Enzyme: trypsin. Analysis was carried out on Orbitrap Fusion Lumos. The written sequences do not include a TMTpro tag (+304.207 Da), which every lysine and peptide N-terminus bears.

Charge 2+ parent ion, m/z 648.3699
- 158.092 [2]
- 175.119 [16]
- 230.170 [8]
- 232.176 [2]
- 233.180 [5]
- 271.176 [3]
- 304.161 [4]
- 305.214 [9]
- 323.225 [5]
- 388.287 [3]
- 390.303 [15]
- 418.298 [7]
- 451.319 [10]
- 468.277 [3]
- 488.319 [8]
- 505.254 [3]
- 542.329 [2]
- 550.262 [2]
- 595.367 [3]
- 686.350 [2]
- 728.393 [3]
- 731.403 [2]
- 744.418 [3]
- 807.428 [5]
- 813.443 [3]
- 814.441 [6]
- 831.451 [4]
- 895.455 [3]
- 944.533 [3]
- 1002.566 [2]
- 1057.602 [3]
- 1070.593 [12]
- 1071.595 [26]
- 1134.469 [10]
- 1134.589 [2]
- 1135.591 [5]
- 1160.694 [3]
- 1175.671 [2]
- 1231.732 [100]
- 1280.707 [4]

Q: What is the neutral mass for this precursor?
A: Using (m/z − 1.00728) × 2, the mass is 1294.725 Da.

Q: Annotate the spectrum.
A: 175.119 [y1+ +R]; 488.319 [y4+ +SIL]; 731.403 [y6+ +NE]; 418.298 [b1+ +I]; 895.455 [b5+]; 158.092 [y1-NH3+]; 271.176 [y2-NH3+]; 814.441 [y7-CH4SO+]; 744.418 [b4-CH4SO+]; 831.451 [b5-CH4SO+]; 944.533 [b6-CH4SO+]; 390.303 [a1+]; 305.214 [cleaved tag]

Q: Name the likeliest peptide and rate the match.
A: IM[+15.9949]NESILR
ID confidence: almost certain
Could also be: n/a

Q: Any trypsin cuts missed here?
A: None present.

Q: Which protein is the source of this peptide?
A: Antiviral innate immune response receptor RIG-I (Rigi, Q6Q899), residues 761 to 768.

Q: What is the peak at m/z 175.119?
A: At m/z 175.119: y1+, corresponding to the last residue (R), charge 1+.